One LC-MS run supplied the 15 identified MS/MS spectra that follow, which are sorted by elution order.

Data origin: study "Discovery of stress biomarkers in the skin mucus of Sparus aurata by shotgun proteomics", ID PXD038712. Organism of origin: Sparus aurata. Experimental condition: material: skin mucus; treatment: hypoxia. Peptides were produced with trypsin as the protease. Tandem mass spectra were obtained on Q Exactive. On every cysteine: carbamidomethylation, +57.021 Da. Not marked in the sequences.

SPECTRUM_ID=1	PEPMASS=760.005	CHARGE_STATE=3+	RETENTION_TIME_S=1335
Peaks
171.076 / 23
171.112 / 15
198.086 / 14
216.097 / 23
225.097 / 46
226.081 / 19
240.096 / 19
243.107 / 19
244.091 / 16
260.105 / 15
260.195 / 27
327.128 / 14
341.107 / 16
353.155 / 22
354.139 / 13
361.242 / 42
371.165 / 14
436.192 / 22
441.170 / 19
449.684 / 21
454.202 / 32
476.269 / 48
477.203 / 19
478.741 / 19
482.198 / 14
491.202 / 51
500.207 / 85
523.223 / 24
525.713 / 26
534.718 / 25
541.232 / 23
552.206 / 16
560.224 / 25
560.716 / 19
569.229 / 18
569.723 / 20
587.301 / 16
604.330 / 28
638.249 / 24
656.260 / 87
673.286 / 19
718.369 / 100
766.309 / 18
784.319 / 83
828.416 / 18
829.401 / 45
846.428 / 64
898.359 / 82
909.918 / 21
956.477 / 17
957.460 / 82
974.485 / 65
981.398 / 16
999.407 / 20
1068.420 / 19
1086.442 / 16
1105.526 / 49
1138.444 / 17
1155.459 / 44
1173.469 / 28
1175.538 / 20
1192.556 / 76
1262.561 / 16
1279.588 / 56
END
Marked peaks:
260.195	y2
361.242	y3
476.269	y4
604.330	y5
718.369	y6
846.428	y7
974.485	y8
1105.526	y9
1192.556	y10
1279.588	y11
225.097	b2
353.155	b3
454.202	b4
541.232	b5
656.260	b6
784.319	b7
898.359	b8
449.684	b8^2
999.407	b9
500.207	b9^2
1086.442	b10
1173.469	b11
587.301	y5-17
828.416	y7-18
829.401	y7-17
956.477	y8-18
957.460	y8-17
478.741	y8-18^2
1175.538	y10-17
1262.561	y11-17
436.192	b4-18
523.223	b5-18
638.249	b6-18
766.309	b7-18
441.170	b8-17^2
981.398	b9-18
491.202	b9-18^2
1068.420	b10-18
534.718	b10-18^2
1155.459	b11-18
198.086	internal SQ-18
216.097	internal SQ
243.107	internal QN
244.091	internal DQ
260.105	internal MQ
371.165	internal QQN
Proposed sequence: HSQTSDQNTSSMQQNQDTLK
Match probability: 99%
Monoisotopic mass: 2276.9928 Da
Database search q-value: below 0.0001
Order not fixed by the main ion series: H1-S2, L19-K20

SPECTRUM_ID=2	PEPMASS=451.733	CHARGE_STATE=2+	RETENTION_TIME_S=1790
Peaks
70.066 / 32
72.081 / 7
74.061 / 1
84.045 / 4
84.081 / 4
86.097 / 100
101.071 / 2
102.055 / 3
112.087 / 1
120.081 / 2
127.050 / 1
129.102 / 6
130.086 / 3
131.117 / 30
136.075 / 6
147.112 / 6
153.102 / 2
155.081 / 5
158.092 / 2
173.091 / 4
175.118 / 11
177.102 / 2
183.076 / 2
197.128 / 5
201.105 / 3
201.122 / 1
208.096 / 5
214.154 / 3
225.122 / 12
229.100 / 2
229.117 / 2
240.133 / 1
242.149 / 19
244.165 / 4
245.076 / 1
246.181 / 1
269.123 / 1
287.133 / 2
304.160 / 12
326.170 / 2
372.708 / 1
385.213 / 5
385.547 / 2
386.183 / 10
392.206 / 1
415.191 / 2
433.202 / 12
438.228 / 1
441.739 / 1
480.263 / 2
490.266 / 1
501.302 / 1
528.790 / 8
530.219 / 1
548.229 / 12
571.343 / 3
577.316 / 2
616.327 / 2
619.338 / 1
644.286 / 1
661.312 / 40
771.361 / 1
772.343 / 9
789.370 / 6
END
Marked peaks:
175.118	y1
304.160	y2
433.202	y3
548.229	y4
661.312	y5
789.370	y6
242.149	b2
158.092	y1-17
287.133	y2-17
415.191	y3-18
530.219	y4-18
644.286	y5-17
771.361	y6-18
772.343	y6-17
386.183	y6-18^2
225.122	b2-17
214.154	a2
201.122	internal LD-28
229.117	internal LD
245.076	internal DE
84.045	immonium E-18
86.097	immonium L/I
101.071	immonium Q
102.055	immonium E
112.087	immonium R-17
Proposed sequence: LQLDEER
Match probability: 99%
Monoisotopic mass: 901.4505 Da
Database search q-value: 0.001
Taxon: Sparus aurata
Order not fixed by the main ion series: none

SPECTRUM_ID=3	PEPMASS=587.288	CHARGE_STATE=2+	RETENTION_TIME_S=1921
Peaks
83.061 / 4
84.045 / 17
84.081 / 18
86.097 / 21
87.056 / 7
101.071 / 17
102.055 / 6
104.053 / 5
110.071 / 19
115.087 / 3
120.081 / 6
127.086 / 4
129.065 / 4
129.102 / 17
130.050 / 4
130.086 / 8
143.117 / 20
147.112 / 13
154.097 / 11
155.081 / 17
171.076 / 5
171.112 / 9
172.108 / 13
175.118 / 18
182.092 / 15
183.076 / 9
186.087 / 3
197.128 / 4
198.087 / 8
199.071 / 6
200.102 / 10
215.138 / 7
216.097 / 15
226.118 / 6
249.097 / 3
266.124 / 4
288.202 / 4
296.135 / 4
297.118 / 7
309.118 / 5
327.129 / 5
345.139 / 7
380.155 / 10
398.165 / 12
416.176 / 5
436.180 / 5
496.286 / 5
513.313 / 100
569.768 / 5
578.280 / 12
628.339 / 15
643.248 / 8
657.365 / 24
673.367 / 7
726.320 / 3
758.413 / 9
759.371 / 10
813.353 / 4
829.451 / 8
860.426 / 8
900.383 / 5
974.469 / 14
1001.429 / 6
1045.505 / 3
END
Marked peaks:
175.118	y1
288.202	y2
513.313	y4
628.339	y5
759.371	y6
860.426	y7
974.469	y8
1045.505	y9
200.102	b2
496.286	y4-17
182.092	b2-18
183.076	b2-17
296.135	b3-18
297.118	b3-17
398.165	b4-17
643.248	b6-18
101.071	a1
172.108	a2
578.280	precursor-18^2
186.087	internal AN
198.087	internal NT-18
216.097	internal NT
226.118	internal PQ
84.045	immonium Q-17
86.097	immonium L/I
87.056	immonium N
104.053	immonium M
Proposed sequence: QANTMDPQLR
Match probability: 99%
Monoisotopic mass: 1172.5608 Da
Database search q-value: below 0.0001
Taxon: Sparus aurata
Order not fixed by the main ion series: P7-Q8

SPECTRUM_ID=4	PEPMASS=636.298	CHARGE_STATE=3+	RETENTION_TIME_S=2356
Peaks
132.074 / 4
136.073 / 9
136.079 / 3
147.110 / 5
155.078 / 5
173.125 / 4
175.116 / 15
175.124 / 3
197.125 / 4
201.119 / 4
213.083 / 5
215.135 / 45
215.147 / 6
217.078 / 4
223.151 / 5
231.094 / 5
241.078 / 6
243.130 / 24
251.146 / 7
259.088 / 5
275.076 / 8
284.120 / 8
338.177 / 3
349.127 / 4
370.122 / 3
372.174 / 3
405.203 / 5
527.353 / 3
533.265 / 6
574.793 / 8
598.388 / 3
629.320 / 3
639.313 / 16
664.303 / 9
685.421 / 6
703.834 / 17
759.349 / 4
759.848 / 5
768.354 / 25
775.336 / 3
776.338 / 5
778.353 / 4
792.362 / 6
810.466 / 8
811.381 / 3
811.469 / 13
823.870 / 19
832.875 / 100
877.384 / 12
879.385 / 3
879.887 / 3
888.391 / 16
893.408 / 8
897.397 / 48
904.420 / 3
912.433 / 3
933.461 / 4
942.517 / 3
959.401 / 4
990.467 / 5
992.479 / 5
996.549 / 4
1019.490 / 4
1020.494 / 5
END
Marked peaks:
175.116	y1
405.203	y3
533.265	y4
664.303	y5
792.362	y6
893.408	y7
992.479	y8
574.793	y9^2
639.313	y10^2
703.834	y11^2
768.354	y12^2
832.875	y13^2
897.397	y14^2
243.130	b2
372.174	b3
775.336	y6-17
759.349	y12-18^2
759.848	y12-17^2
823.870	y13-18^2
888.391	y14-18^2
215.135	a2
231.094	internal TE
Proposed sequence: LEEEEERVTQMQTER
Match probability: 99%
Monoisotopic mass: 1905.8738 Da
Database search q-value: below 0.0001
Taxon: Sparus aurata
Order not fixed by the main ion series: T13-E14

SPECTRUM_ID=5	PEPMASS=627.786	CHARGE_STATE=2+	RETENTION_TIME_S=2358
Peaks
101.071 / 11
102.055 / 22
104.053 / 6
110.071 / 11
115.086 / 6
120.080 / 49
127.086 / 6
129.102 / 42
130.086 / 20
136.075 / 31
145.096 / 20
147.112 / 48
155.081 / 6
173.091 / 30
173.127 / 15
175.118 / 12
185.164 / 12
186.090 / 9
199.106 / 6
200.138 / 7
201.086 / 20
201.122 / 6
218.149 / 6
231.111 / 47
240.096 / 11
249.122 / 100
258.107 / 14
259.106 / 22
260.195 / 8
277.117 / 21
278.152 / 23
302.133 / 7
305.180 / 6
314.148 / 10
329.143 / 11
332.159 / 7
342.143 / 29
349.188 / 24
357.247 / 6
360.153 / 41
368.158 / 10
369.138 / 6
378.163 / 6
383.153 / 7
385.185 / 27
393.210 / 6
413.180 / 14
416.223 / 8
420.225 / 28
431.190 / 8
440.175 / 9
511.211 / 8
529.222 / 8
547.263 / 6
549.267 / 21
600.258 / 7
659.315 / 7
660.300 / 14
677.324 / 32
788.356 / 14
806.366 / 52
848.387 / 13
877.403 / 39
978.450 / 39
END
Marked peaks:
147.112	y1
278.152	y2
349.188	y3
420.225	y4
549.267	y5
677.324	y6
806.366	y7
877.403	y8
978.450	y9
277.117	b2
378.163	b3
129.102	y1-18
130.086	y1-17
332.159	y3-17
659.315	y6-18
660.300	y6-17
788.356	y7-18
259.106	b2-18
360.153	b3-18
431.190	b4-18
102.055	a1
249.122	a2
145.096	internal TA-28
155.081	internal TA-18
173.091	internal TA
201.086	internal AE
240.096	internal EQ-18
258.107	internal EQ
302.133	internal TAE
329.143	internal AEQ
101.071	immonium Q
104.053	immonium M
120.080	immonium F
Proposed sequence: EFTAEQEAAMK
Match probability: 99%
Monoisotopic mass: 1253.5598 Da
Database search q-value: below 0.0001
Taxon: Sparus aurata
Order not fixed by the main ion series: E1-F2

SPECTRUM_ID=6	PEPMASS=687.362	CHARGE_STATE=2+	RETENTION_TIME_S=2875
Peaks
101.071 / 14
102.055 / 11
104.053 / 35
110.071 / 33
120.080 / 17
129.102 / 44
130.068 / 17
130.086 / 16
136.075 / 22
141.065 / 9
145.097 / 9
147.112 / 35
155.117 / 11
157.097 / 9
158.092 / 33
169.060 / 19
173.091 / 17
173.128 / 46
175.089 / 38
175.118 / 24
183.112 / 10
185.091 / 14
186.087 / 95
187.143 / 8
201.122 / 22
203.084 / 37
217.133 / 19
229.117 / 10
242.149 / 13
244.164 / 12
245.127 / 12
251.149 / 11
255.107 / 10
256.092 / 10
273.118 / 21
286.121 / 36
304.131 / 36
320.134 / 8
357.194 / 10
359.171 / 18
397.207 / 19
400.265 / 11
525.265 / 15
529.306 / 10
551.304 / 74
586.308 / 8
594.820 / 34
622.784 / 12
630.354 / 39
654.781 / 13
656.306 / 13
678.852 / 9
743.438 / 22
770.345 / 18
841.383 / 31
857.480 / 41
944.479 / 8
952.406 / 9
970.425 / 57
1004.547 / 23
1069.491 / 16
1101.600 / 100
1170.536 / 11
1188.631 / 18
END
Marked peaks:
147.112	y1
244.164	y2
400.265	y3
529.306	y4
630.354	y5
743.438	y6
857.480	y7
1004.547	y8
1101.600	y9
551.304	y9^2
1188.631	y10
594.820	y10^2
186.087	b2
273.118	b3
129.102	y1-18
130.086	y1-17
586.308	y10-17^2
169.060	b2-17
255.107	b3-18
256.092	b3-17
158.092	a2
678.852	precursor-17^2
157.097	internal SP-28
185.091	internal SP
217.133	internal PF-28
245.127	internal PF
359.171	internal PFN
102.055	immonium E
120.080	immonium F
Proposed sequence: NASPFNLTERPK
Match probability: 99%
Monoisotopic mass: 1372.7099 Da
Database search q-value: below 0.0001
Taxon: Sparus aurata
Order not fixed by the main ion series: N1-A2

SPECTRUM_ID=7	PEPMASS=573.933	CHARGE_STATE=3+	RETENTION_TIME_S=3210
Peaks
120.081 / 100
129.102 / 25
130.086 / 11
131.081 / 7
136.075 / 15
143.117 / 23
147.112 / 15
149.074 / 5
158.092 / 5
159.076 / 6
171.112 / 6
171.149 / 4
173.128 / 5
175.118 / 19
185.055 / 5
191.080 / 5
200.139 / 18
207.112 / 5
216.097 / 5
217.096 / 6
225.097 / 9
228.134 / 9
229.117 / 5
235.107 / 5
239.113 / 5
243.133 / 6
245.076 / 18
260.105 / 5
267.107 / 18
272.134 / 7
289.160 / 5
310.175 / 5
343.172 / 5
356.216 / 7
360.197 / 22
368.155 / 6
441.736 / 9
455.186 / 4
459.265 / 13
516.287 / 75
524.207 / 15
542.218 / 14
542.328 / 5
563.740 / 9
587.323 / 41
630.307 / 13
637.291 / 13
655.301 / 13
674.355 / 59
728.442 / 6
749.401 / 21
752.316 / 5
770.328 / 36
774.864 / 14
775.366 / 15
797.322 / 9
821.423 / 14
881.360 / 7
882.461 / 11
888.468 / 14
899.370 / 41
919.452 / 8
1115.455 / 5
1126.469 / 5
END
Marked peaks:
175.118	y1
289.160	y2
360.197	y3
459.265	y4
516.287	y5
587.323	y6
674.355	y7
821.423	y8
267.107	b2
368.155	b3
455.186	b4
542.218	b5
655.301	b6
770.328	b7
899.370	b8
158.092	y1-17
272.134	y2-17
343.172	y3-17
524.207	b5-18
637.291	b6-18
752.316	b7-18
881.360	b8-18
1115.455	b10-18
239.113	a2
131.081	internal SA-28
143.117	internal VA-28
159.076	internal SA
171.112	internal VA
207.112	internal FS-28
216.097	internal SAG
217.096	internal FS-18
228.134	internal AGV
229.117	internal ID
235.107	internal FS
245.076	internal DE
120.081	immonium F
Proposed sequence: HETSSIDEFSAGVANR
Match probability: 99%
Monoisotopic mass: 1718.7860 Da
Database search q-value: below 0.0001
Taxon: Sparus aurata
Order not fixed by the main ion series: H1-E2

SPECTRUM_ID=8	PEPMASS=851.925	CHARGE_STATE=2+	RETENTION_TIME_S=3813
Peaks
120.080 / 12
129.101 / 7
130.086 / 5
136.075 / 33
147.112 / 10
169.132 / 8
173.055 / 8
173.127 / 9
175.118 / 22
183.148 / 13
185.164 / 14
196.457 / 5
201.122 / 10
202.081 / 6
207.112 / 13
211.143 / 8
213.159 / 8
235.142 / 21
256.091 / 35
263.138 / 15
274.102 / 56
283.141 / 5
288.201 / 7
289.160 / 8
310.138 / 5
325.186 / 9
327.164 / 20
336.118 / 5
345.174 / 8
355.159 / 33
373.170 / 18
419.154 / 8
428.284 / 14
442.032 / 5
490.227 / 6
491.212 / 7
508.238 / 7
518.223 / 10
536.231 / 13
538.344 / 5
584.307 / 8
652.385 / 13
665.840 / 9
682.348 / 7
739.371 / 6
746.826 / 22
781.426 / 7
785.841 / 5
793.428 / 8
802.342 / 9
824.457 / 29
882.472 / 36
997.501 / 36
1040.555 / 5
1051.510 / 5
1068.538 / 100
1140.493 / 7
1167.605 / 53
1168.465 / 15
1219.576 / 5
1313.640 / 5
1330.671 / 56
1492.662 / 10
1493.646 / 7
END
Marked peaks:
175.118	y1
288.201	y2
538.344	y4
652.385	y5
781.426	y6
882.472	y7
997.501	y8
1068.538	y9
1167.605	y10
584.307	y10^2
1330.671	y11
665.840	y11^2
173.055	b2
274.102	b3
373.170	b4
536.231	b5
1051.510	y9-17
1313.640	y11-17
256.091	b3-18
355.159	b4-18
518.223	b5-18
345.174	a4
508.238	a5
173.127	internal TV-28
201.122	internal TV
235.142	internal VY-28
263.138	internal VY
136.075	immonium Y
Proposed sequence: GDTVYVADTENHLIR
Match probability: 99%
Monoisotopic mass: 1701.8322 Da
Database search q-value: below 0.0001
Taxon: Sparus aurata
Order not fixed by the main ion series: G1-D2, H12-L13

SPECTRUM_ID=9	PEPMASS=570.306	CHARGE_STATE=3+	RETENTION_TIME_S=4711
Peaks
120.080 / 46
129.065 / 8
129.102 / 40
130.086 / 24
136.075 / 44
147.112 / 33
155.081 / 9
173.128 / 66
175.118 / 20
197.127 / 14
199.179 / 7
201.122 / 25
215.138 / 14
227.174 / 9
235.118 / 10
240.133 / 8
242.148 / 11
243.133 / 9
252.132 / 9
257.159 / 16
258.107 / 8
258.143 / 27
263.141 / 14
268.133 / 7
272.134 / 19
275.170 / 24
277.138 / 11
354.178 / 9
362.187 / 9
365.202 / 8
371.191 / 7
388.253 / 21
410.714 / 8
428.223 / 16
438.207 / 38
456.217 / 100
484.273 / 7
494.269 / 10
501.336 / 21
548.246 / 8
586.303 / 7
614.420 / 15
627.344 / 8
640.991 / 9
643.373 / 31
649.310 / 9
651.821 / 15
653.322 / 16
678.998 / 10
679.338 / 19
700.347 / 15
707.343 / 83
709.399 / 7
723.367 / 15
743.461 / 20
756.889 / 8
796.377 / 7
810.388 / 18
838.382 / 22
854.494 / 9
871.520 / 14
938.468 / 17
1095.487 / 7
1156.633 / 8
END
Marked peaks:
147.112	y1
275.170	y2
388.253	y3
501.336	y4
614.420	y5
743.461	y6
871.520	y7
1156.633	y10
627.344	y11^2
272.134	b2
456.217	b4
277.138	b5^2
707.343	b7
354.178	b7^2
838.382	b8
1095.487	b10
548.246	b10^2
129.102	y1-18
130.086	y1-17
257.159	y2-18
258.143	y2-17
854.494	y7-17
438.207	b4-18
268.133	b5-18^2
428.223	a4
810.388	a8
155.081	internal PG
199.179	internal IL-28
215.138	internal EI-28
227.174	internal IL
242.148	internal IQ
243.133	internal EI
252.132	internal PPG
258.107	internal QE
371.191	internal QEI
484.273	internal QEIL
Proposed sequence: RDPSPPGMQEILIQK
Match probability: 99%
Monoisotopic mass: 1707.8978 Da
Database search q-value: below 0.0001
Taxon: Sparus aurata
Order not fixed by the main ion series: R1-D2, P3-S4, P6-G7

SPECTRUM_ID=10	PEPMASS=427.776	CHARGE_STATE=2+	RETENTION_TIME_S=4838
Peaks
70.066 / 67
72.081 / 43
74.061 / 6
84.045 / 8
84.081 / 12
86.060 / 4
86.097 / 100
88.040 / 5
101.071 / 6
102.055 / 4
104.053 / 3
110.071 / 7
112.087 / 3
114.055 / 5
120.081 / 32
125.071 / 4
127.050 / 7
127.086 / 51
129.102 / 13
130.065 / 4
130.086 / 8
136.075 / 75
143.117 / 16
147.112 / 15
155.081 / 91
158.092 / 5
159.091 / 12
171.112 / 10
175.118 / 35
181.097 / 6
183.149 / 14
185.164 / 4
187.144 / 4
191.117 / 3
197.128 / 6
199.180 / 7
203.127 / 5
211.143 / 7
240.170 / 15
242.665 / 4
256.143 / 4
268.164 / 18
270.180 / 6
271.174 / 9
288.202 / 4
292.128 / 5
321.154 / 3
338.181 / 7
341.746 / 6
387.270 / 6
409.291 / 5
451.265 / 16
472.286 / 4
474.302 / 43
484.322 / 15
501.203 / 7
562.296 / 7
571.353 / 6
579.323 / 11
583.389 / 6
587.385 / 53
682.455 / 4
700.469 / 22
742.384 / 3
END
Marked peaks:
175.118	y1
288.202	y2
387.270	y3
474.302	y4
587.385	y5
700.469	y6
155.081	b2
268.164	b3
158.092	y1-17
271.174	y2-17
682.455	y6-18
127.086	a2
240.170	a3
183.149	internal PI-28
211.143	internal PI
70.066	immonium P
72.081	immonium V
86.097	immonium L/I
112.087	immonium R-17
Proposed sequence: GPILSVLR
Match probability: 99%
Monoisotopic mass: 853.5385 Da
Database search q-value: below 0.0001
Taxon: Sparus aurata
Order not fixed by the main ion series: G1-P2

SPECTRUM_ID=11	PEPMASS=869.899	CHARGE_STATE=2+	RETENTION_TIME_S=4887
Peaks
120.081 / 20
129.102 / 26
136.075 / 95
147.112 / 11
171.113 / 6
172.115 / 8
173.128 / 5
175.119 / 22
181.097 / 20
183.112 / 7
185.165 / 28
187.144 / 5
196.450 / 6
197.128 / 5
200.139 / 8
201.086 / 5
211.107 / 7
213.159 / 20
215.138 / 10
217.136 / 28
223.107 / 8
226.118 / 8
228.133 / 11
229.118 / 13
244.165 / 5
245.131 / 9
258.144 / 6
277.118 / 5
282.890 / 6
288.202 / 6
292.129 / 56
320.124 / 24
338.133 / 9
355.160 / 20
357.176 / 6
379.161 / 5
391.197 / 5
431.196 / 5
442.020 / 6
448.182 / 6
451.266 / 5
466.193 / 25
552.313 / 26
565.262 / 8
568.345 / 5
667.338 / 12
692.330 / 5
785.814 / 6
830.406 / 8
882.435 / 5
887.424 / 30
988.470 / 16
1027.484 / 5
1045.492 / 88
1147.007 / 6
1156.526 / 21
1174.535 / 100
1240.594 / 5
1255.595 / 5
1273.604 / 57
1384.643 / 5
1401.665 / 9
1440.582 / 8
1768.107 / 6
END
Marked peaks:
175.119	y1
288.202	y2
451.266	y3
552.313	y4
667.338	y5
830.406	y6
887.424	y7
988.470	y8
1045.492	y9
1174.535	y10
1273.604	y11
1401.665	y12
338.133	b3
466.193	b4
565.262	b5
1027.484	y9-18
1156.526	y10-18
1255.595	y11-18
1384.643	y12-17
692.330	y12-18^2
320.124	b3-18
448.182	b4-18
200.139	internal QV-28
211.107	internal VE-18
228.133	internal QV
229.118	internal VE
292.129	internal YQ
357.176	internal QVE
379.161	internal SYQ
391.197	internal YQV
136.075	immonium Y
Proposed sequence: SSYQVEGTGYDTYLR
Match probability: 99%
Monoisotopic mass: 1737.7846 Da
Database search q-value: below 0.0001
Taxon: Sparus aurata
Order not fixed by the main ion series: S1-Y3

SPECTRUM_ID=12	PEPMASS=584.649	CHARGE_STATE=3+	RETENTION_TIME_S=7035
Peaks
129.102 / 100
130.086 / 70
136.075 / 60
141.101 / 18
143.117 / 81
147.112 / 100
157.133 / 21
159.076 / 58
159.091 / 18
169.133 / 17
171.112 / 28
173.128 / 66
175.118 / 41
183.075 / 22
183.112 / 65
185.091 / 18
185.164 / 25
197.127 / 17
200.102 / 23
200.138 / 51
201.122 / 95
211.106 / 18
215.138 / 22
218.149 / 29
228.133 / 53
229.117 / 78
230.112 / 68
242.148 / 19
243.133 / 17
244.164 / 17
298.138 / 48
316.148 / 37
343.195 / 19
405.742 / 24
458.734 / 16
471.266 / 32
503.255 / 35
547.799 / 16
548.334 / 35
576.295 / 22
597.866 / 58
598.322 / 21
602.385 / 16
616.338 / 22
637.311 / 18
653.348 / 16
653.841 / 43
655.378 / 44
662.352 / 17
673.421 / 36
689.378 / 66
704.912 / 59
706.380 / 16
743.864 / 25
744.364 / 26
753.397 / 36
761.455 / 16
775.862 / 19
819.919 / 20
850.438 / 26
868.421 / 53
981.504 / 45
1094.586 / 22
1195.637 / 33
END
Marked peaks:
147.112	y1
503.255	y4
616.338	y5
753.397	y6
868.421	y7
981.504	y8
1094.586	y9
547.799	y9^2
1195.637	y10
598.322	y10^2
662.352	y11^2
819.919	y14^2
229.117	b2
316.148	b3
129.102	y1-18
130.086	y1-17
653.348	y11-18^2
653.841	y11-17^2
211.106	b2-18
298.138	b3-18
201.122	a2
343.195	internal IQT
Proposed sequence: IDSIQTLIDHINNQK
Match probability: 99%
Monoisotopic mass: 1750.9214 Da
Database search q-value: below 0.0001
Taxon: Sparus aurata
Order not fixed by the main ion series: N12-Q14

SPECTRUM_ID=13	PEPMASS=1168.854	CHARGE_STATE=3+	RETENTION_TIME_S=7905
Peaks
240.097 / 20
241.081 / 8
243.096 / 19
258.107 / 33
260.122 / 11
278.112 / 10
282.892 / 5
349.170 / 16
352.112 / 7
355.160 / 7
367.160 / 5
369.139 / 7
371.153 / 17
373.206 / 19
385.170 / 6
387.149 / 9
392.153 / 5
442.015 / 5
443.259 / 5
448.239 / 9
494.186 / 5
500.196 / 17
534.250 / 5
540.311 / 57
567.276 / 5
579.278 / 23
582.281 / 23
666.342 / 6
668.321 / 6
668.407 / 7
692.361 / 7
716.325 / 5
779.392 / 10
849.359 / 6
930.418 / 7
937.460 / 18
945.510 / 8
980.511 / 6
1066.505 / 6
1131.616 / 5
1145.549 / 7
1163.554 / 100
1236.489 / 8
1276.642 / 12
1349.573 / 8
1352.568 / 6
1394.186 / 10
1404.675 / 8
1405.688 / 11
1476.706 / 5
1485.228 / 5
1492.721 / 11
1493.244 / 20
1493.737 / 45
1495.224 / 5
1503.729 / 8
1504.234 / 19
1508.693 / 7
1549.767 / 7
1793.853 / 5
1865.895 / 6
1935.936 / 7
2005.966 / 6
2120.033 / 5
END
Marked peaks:
349.170	y3
448.239	y4
579.278	y5
692.361	y6
779.392	y7
937.460	y9
1066.505	y10
1163.554	y11
582.281	y11^2
1276.642	y12
1405.688	y13
1492.721	y14
849.359	b8
1236.489	b11
1349.573	b12
1145.549	y11-18
716.325	b7-18
278.112	internal YGG
385.170	internal PEGT
Proposed sequence: LIDDYGGDEEELSGGGGAGGYSELPEGTSIMVDSK
Match probability: 90%
Monoisotopic mass: 3503.5410 Da
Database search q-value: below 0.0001
Taxon: Sparus aurata
Order not fixed by the main ion series: L1-D8, S13-Y21, G27-T28, D33-K35

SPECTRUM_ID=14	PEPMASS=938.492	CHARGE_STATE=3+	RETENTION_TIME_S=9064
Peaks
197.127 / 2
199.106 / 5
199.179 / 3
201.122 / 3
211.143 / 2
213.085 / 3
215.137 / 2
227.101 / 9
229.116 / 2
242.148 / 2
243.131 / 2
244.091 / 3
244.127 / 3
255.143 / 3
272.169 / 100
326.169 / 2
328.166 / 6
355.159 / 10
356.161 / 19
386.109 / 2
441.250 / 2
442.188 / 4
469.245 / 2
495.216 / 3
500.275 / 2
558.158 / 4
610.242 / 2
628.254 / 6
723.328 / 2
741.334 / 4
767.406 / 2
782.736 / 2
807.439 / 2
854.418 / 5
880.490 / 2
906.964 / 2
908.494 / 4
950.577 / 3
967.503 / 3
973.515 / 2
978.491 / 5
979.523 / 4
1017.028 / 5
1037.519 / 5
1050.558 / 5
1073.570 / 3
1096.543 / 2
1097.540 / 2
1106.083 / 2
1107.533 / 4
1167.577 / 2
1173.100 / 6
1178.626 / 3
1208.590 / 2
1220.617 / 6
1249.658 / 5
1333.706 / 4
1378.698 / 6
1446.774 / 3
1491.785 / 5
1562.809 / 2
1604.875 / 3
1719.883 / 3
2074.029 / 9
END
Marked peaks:
272.169	y2
500.275	y4
807.439	y7
908.494	y8
979.523	y9
1050.558	y10
1178.626	y11
1249.658	y12
1378.698	y13
1491.785	y14
1604.875	y15
1173.100	y22^2
356.161	b3
469.245	b4
255.143	y2-17
328.166	a3
441.250	a4
199.106	internal PE-28
201.122	internal DL-28
211.143	internal LP
213.085	internal DP
215.137	internal LE-28
227.101	internal PE
229.116	internal DL
243.131	internal LE
244.127	internal AAT
326.169	internal IDP
355.159	internal PEQ
442.188	internal PEQS
628.254	internal PEQSAD
Proposed sequence: (-17.03)-QMLLPEQSADLLLEAQAATGHIIDPR
Match probability: 99%
Monoisotopic mass: 2812.4429 Da
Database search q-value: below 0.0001
Taxon: Sparus aurata
Order not fixed by the main ion series: Q1-L3, P5-L11, G20-I22, I23-D24, P25-R26

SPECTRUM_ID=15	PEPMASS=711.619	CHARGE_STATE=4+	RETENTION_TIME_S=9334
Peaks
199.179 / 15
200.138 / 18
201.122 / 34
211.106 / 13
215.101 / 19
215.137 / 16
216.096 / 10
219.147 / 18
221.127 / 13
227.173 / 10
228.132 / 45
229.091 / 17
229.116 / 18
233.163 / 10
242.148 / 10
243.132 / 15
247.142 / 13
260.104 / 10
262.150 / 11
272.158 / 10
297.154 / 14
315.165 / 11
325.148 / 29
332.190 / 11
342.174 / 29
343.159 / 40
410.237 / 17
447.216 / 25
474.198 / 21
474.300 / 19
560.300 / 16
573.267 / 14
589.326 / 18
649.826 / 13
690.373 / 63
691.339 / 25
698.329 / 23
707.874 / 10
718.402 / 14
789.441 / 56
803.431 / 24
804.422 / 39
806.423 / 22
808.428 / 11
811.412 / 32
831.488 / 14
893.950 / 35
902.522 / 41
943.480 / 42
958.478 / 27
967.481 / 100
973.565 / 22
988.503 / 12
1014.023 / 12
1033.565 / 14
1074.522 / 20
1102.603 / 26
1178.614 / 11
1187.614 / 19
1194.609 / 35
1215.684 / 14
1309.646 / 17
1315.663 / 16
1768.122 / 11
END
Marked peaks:
806.423	y6
943.480	y7
315.165	y7^3
1074.522	y8
1187.614	y9
1315.663	y10
707.874	y11^2
893.950	y15^2
698.329	b6
811.412	b7
958.478	b8
649.826	y10-17^2
1178.614	y20-18^2
Proposed sequence: DKEPEVLFVGDSLVQLMHQFGIWR
Match probability: 90%
Monoisotopic mass: 2842.4476 Da
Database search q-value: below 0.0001
Taxon: Sparus aurata
Order not fixed by the main ion series: D1-V6, G10-L13, Q19-R24
Looks chimeric with: DVQMVQSQIEAIVTDLVSR (3+), giving b2 215.101, y2 262.150, b3 343.159, b4 474.198, y4 474.300, b5 573.267, y5 589.326, y6 690.373, y7 789.441, y8 902.522, y9 973.565, y10 1102.603, y11 1215.684